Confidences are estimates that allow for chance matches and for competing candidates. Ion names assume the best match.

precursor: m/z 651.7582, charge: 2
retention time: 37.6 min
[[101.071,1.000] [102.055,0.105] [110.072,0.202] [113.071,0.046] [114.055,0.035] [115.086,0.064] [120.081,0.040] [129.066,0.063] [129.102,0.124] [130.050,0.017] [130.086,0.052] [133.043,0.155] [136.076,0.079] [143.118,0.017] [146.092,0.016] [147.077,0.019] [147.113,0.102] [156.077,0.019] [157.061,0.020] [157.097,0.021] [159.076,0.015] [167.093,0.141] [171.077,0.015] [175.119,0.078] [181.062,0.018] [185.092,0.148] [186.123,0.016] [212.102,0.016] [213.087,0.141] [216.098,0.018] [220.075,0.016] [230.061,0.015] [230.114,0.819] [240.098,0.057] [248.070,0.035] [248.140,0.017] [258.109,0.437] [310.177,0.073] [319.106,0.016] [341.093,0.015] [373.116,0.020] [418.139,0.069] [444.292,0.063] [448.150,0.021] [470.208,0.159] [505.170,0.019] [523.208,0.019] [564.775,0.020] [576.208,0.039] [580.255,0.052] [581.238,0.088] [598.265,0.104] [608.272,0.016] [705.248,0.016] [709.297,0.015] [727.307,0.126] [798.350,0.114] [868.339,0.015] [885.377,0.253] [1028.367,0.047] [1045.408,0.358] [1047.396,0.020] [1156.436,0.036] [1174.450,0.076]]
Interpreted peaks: y1 147.113 | y2 310.177 | y3 470.208 | y4 598.265 | y5 727.307 | y6 798.350 | y7 885.377 | y8 1045.408 | y8^2+ 523.208 | y9 1174.450 | b1 129.066 | b2 258.109 | b3 418.139 | b4 505.170 | b5 576.208 | b6 705.248 | y1-18 129.102 | y1-17 130.086 | y4-18 580.255 | y4-17 581.238 | y5-18 709.297 | y9-18 1156.436 | b2-18 240.098 | a1 101.071 | a2 230.114 | int. SA 159.076 | int. C[Carbamidomethyl]S-28 220.075 | int. C[Carbamidomethyl]S-18 230.061 | int. C[Carbamidomethyl]S 248.070 | int. C[Carbamidomethyl]SA 319.106 | int. EC[Carbamidomethyl]SA 448.150 | imm(E) 102.055 | imm(C(cam)) 133.043 | imm(Y) 136.076
Candidate peptides: {"[Carbamidomethyl]-AEC[Carbamidomethyl]SAEQC[Carbamidomethyl]YK": "80%"}
Observed mass: 1301.502 Da

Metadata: Derived from Homo sapiens. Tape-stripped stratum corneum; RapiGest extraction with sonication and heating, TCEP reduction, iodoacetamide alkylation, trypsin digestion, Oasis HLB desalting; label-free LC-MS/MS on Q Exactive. The proteins were cleaved with trypsin. Fragmentation was carried out by HCD, with Q Exactive as the instrument.